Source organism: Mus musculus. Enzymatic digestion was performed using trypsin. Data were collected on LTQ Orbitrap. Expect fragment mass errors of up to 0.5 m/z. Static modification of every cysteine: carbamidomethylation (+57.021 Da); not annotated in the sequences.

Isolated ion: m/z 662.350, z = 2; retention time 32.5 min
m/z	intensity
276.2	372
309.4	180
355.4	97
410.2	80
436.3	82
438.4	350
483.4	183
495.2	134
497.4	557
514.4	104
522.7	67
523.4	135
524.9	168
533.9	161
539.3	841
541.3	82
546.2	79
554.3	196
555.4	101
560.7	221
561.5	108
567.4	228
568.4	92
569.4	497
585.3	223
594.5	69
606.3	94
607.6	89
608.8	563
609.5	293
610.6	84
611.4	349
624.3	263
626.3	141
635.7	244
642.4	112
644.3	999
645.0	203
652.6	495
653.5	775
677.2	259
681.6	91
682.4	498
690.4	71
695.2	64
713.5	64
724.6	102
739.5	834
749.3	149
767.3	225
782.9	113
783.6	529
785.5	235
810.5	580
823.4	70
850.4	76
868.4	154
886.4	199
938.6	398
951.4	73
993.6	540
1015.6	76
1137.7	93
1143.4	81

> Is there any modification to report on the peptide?
Modified: yes (a heavy SILAC label on R12).

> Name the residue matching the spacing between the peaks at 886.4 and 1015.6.
The spacing of 129.2 matches glutamate (E), whose residue mass is 129.0.

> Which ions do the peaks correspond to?
y2 (309.4) | y3 (438.4) | y4 (539.3) | y5 (652.6) | y6 (739.5) | y7 (810.5) | y8 (938.6) | y9 2+ (533.9) | y10 (1137.7) | y10 2+ (569.4) | b5 (514.4) | b6 (585.3) | b8 (785.5) | b9 (886.4) | b10 (1015.6) | b11 (1143.4) | b5-NH3 (497.4) | b6-H2O (567.4) | b9-H2O (868.4) | prec-H2O 2+ (653.5) | b6-H2O iso1 (568.4)

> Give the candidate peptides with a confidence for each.
1) SVAQQASLTEQR(+6) [99%]

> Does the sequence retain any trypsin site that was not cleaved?
None were missed.

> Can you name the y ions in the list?
y2, y3, y4, y5, y6, y7, y8, y9 and y10.

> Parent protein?
Rap1 GTPase-GDP dissociation stimulator 1 (Rap1gds1, E9Q912), residues 591 to 602.

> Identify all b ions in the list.
b5, b6, b8, b9, b10 and b11.